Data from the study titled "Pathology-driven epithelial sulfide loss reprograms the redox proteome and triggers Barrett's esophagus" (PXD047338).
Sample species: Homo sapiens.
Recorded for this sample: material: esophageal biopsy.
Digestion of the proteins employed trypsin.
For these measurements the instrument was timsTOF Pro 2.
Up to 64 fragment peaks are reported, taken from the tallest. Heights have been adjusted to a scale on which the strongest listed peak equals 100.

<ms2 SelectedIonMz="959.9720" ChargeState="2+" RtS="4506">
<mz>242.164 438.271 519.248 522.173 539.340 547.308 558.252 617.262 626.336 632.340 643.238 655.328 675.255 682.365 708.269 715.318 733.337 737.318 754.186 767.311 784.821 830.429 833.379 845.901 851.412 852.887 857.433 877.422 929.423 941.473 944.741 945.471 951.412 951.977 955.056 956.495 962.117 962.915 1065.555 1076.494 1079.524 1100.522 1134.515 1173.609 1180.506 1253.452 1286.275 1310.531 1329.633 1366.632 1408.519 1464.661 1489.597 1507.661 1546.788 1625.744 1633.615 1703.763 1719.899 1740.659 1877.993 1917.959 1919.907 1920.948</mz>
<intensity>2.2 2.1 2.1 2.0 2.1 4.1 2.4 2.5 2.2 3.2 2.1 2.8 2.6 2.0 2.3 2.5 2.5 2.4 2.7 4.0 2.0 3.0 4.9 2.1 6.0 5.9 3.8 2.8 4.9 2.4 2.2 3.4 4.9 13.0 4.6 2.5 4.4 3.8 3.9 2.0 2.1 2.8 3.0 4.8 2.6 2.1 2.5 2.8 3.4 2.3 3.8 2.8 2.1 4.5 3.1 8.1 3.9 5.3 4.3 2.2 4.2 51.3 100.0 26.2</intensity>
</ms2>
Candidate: LLLDM[Oxidation]GSDINAQIETNR, probability 0.90
Molecular formula: C79H135N23O30S
Calculated monoisotopic mass: 1917.9466 Da
Error: -8.9 ppm
Explained intensity: 4%
Bond coverage: 5 of 16
Measured neutral mass: 1917.929 Da
Peak labels:
1173.609	y10
945.471	y8
632.340	y5
1464.661	y13
519.248	y4